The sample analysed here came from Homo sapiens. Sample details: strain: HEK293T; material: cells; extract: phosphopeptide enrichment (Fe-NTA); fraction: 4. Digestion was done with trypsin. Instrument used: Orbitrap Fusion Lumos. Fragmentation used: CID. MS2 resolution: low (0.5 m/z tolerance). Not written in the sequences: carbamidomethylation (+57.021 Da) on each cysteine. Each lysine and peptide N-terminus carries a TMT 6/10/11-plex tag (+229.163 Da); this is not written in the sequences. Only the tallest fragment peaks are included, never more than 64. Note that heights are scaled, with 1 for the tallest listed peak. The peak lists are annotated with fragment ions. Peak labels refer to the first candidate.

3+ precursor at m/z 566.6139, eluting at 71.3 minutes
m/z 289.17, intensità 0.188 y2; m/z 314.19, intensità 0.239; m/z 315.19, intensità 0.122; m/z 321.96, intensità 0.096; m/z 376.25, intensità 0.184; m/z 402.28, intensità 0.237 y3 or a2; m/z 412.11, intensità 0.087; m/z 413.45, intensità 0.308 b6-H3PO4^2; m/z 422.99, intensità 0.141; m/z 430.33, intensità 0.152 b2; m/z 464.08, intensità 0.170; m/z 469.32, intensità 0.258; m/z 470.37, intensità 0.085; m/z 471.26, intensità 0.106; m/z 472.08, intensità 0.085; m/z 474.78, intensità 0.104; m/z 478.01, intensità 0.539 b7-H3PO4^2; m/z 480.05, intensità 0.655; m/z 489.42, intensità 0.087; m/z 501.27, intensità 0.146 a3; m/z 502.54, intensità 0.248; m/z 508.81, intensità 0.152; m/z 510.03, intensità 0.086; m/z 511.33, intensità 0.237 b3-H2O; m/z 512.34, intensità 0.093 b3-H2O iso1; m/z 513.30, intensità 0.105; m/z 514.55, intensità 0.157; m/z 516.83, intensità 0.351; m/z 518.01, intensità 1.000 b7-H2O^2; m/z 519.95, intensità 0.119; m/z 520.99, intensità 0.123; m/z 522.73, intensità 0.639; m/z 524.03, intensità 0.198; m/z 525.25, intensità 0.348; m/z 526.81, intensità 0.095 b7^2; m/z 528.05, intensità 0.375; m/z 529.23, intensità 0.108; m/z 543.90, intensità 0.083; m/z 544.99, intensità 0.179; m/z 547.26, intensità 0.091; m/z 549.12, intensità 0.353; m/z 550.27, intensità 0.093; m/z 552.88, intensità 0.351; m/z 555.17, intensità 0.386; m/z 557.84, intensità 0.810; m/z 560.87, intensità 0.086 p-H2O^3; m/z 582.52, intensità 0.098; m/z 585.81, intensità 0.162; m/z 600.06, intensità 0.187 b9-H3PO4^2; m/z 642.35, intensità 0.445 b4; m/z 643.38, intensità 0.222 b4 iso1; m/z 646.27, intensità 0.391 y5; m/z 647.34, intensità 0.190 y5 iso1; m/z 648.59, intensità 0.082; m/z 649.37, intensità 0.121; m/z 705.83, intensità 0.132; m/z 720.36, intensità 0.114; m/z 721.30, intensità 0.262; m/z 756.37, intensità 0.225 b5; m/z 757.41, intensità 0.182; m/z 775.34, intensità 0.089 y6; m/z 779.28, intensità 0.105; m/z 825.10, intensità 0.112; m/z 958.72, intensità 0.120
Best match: LSVLNS[Phospho]EDELNR, 99%
Formula: C65[13C]4H118N18[15N]O28P; Precursor mass error: -2.2 ppm; Observed mass: 1696.820 Da; Residues the ladder does not order: L1-S2, V3-L4, D8-L10, N11-R12